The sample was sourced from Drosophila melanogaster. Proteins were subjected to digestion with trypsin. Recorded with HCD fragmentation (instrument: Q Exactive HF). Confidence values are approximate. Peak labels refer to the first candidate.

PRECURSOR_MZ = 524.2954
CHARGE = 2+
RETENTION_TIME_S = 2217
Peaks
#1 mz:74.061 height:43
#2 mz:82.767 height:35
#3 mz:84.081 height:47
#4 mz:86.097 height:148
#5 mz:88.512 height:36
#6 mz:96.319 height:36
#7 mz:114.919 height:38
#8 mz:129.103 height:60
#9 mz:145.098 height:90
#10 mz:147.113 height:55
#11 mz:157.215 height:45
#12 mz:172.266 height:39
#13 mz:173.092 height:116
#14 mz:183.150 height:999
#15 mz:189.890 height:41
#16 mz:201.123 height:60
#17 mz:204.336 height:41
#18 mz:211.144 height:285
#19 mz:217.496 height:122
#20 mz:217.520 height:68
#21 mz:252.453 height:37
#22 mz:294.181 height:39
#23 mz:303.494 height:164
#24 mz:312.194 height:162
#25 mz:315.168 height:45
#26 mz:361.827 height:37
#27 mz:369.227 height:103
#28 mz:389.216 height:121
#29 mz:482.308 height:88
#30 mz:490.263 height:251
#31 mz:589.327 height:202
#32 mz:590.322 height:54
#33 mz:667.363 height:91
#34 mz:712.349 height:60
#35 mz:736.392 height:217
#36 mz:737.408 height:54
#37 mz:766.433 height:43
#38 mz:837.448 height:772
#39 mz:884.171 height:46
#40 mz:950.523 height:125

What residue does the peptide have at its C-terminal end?
Lysine, i.e. K.

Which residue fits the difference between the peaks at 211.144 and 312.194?
Gap of 101.050 observed, consistent with residue mass 101.048 for threonine (T).

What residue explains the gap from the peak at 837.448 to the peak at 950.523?
gap=113.075; residue=leucine or isoleucine (L/I); residue mass=113.084

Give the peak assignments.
[(183.15, "a2"), (837.45, "y8"), (211.14, "b2"), (490.26, "y5"), (736.39, "y7"), (589.33, "y6"), (312.19, "b3"), (86.10, "imm(L/I)"), (950.52, "y9"), (389.22, "y4"), (129.10, "y1-H2O"), (201.12, "y2-NH3"), (147.11, "y1"), (84.08, "imm(K-NH3)"), (315.17, "y3-NH3"), (74.06, "imm(T)"), (294.18, "b3-H2O")]

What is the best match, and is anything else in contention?
PITFVTGNAK
Confidence: 99%